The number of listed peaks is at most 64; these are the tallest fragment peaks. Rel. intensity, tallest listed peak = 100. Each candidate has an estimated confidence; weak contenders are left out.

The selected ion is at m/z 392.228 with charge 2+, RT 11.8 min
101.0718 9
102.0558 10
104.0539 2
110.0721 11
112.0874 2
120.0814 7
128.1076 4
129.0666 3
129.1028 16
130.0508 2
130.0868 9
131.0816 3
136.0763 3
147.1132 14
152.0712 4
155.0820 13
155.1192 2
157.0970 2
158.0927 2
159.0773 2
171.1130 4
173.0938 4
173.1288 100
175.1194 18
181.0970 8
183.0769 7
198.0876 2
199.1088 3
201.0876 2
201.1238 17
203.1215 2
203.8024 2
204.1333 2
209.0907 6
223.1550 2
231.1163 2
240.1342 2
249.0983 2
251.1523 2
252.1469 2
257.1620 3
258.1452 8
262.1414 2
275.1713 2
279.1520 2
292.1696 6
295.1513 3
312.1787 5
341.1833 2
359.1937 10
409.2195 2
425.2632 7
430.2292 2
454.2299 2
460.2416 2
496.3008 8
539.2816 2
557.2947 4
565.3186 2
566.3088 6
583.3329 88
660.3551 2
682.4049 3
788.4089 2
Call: TVSALHR, 99%
Mods: none | Formula: C33H58N12O10 | Share of listed intensity explained: 64% | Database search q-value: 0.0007 | Precursor neutral mass: 782.441 Da
Peaks accounted for:
101.0718 9 unassigned
102.0558 10 unassigned
104.0539 2 unassigned
110.0721 11 H immonium
112.0874 2 R-NH3 immonium
120.0814 7 unassigned
128.1076 4 unassigned
129.0666 3 unassigned
129.1028 16 unassigned
130.0508 2 unassigned
130.0868 9 unassigned
131.0816 3 SA-CO internal
136.0763 3 unassigned
147.1132 14 unassigned
152.0712 4 unassigned
155.0820 13 unassigned
155.1192 2 unassigned
157.0970 2 unassigned
158.0927 2 y1-NH3
159.0773 2 SA internal
171.1130 4 unassigned
173.0938 4 unassigned
173.1288 100 a2
175.1194 18 y1
181.0970 8 unassigned
183.0769 7 unassigned
198.0876 2 unassigned
199.1088 3 unassigned
201.0876 2 unassigned
201.1238 17 b2
203.1215 2 unassigned
203.8024 2 unassigned
204.1333 2 unassigned
209.0907 6 unassigned
223.1550 2 LH-CO internal
231.1163 2 unassigned
240.1342 2 VSA-H2O internal
249.0983 2 unassigned
251.1523 2 LH internal
252.1469 2 unassigned
257.1620 3 unassigned
258.1452 8 VSA internal
262.1414 2 unassigned
275.1713 2 unassigned
279.1520 2 unassigned
292.1696 6 y5^2
295.1513 3 y2-NH3
312.1787 5 y2
341.1833 2 b4-H2O
359.1937 10 b4
409.2195 2 SALH internal
425.2632 7 y3
430.2292 2 unassigned
454.2299 2 unassigned
460.2416 2 unassigned
496.3008 8 y4
539.2816 2 unassigned
557.2947 4 unassigned
565.3186 2 y5-H2O
566.3088 6 y5-NH3
583.3329 88 y5
660.3551 2 unassigned
682.4049 3 y6
788.4089 2 unassigned

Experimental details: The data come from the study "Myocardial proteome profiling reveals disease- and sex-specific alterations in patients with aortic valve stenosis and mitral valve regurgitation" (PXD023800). Taxonomy: Homo sapiens. Sample details: run type: pooled QC; method: Q Exactive HF-X, label-free data-dependent acquisition, unfractionated. enzyme=trypsin. Precursor fragmentation: HCD.